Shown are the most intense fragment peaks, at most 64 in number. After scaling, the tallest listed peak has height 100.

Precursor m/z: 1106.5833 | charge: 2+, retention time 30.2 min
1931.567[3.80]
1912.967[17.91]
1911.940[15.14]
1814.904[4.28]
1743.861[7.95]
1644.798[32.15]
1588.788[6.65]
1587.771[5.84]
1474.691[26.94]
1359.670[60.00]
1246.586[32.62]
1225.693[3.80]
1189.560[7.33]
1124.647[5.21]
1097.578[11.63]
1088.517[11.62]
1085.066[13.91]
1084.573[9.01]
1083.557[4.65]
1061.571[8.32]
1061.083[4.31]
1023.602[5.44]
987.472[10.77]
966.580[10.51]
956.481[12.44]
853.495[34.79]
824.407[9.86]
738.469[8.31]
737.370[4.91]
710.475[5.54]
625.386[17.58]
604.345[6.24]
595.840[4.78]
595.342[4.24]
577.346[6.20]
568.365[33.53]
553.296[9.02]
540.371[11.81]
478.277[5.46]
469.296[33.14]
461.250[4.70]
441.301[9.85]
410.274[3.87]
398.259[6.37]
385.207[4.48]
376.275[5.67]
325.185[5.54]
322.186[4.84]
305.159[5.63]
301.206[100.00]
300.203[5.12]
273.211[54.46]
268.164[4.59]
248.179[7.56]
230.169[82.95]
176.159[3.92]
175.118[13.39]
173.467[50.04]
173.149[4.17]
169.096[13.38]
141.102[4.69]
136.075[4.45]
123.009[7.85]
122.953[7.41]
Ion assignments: 175.12 -> y1 | 322.19 -> y2 | 478.28 -> y4 | 577.35 -> y5 | 737.37 -> y6 | 824.41 -> y7 | 987.47 -> y8 | 1088.52 -> y9 | 1189.56 -> y10 | 1246.59 -> y11 | 1359.67 -> y12 | 1474.69 -> y13 | 1587.77 -> y14 | 1644.80 -> y15 | 1743.86 -> y16 | 1814.90 -> y17 | 956.48 -> y18++ | 301.21 -> b1 | 398.26 -> b2 | 469.30 -> b3 | 568.37 -> b4 | 625.39 -> b5 | 738.47 -> b6 | 853.50 -> b7 | 966.58 -> b8 | 1023.60 -> b9 | 1124.65 -> b10 | 1225.69 -> b11 | 305.16 -> y2-NH3 | 461.25 -> y4-NH3 | 273.21 -> a1 | 441.30 -> a3 | 540.37 -> a4 | 710.48 -> a6 | 1097.58 -> precursor-H2O++ | 141.10 -> internal PA-CO | 169.10 -> internal PA | 268.16 -> internal PAV | 325.19 -> internal PAVG | 385.21 -> internal VGID | 553.30 -> internal PAVGID | 136.08 -> imm. Y | 230.17 -> tag ion | 1588.79 -> y14 iso1
Candidate: (tmt)-APAVGIDLGTTYSC(cam)VGVFR (99%)
Molecular formula: C96[13C]4H159N24[15N]O29S | Mass error: -1.8 ppm | Share of listed intensity explained: 80% | Bonds covered: 17 of 18 | Source protein: Heat shock protein 70-like protein (CTHT_0007430, G0RYP6) | Residues: 2-20 | Protein's organism: Chaetomium thermophilum | Measured neutral mass: 2211.152 Da | Residues whose order the peaks leave open: G16-V17

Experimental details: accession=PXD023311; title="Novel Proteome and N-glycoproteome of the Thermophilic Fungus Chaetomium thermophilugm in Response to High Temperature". The biological material was derived from Thermochaetoides thermophila. Sample conditions: strain: CGMCC 3.17990; material: mycelium; medium: CCM medium; time: 3 days growth; temperature: 30, 50 and 55 °C mixed in one TMT set; fraction: 3. The protein sample was treated with trypsin for digestion. Instrument: Q Exactive Plus; fragmentation: HCD.